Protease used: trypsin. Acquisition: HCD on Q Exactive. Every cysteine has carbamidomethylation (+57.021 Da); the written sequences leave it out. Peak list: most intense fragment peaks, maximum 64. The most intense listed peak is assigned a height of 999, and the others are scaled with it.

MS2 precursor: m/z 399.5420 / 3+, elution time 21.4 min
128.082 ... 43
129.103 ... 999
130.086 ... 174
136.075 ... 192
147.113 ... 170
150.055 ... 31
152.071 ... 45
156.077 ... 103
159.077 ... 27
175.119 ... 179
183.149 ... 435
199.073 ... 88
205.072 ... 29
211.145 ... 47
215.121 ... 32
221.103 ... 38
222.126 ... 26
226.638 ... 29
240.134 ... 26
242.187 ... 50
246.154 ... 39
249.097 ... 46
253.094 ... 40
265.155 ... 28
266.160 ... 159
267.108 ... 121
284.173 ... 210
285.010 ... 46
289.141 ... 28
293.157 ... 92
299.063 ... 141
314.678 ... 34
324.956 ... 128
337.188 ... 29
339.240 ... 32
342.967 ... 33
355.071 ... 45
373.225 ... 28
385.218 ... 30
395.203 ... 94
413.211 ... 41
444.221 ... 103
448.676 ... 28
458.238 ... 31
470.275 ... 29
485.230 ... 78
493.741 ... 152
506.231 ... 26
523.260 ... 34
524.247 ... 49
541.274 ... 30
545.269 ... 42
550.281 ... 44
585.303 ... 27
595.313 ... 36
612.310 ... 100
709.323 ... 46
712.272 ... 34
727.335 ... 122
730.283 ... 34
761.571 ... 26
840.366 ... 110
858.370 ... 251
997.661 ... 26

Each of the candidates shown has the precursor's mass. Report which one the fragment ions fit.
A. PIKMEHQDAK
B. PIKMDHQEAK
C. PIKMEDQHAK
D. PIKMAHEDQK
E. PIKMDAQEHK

E fits best.

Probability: 99%
Peak assignments:
ion	m/z
y1-H2O	129.103
y1-NH3	130.086
y1	147.113
a2	183.149
b2	211.145
b4-H2O++	226.638
int(IK)	242.187
int(EH-H2O)	249.097
y2-H2O	266.160
int(EH)	267.108
y2	284.173
b5++	293.157
b3	339.240
int(IKM)	373.225
y3-H2O	395.203
y3	413.211
b4	470.275
y8-NH3++	485.230
y8++	493.741
y4-H2O	523.260
y4-NH3	524.247
y4	541.274
y9++	550.281
b5	585.303
y5	612.310
y6-H2O	709.323
y6	727.335
y7-H2O	840.366
y7	858.370